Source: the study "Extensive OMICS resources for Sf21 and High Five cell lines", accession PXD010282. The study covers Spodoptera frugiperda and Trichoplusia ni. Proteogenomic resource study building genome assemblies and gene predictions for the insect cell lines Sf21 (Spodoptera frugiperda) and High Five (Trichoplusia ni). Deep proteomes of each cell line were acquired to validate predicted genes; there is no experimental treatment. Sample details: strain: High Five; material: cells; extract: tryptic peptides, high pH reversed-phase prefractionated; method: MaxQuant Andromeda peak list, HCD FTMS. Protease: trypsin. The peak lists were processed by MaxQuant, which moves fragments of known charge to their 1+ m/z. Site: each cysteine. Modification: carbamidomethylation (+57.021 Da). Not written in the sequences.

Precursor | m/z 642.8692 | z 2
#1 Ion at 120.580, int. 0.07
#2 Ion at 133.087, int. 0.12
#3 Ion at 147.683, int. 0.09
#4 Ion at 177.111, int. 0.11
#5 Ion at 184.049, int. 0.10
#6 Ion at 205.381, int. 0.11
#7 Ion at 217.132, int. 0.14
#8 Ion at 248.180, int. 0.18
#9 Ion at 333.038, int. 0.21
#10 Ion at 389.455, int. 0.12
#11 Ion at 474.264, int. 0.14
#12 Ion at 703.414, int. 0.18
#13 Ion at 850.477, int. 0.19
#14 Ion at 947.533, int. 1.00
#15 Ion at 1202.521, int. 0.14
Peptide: [Gln->pyro-Glu]-QILPFQVLSTR (confidence 90%)
Molecular formula: C60H97N15O16
Error: +0.1 ppm
Bond coverage: 3 of 10
Neutral mass: 1283.724 Da
Order taken from the database: Q1-L3, Q6-R11
Identified fragments: 703.414 is y6, 850.477 is y7, 947.533 is y8, 474.264 is y8++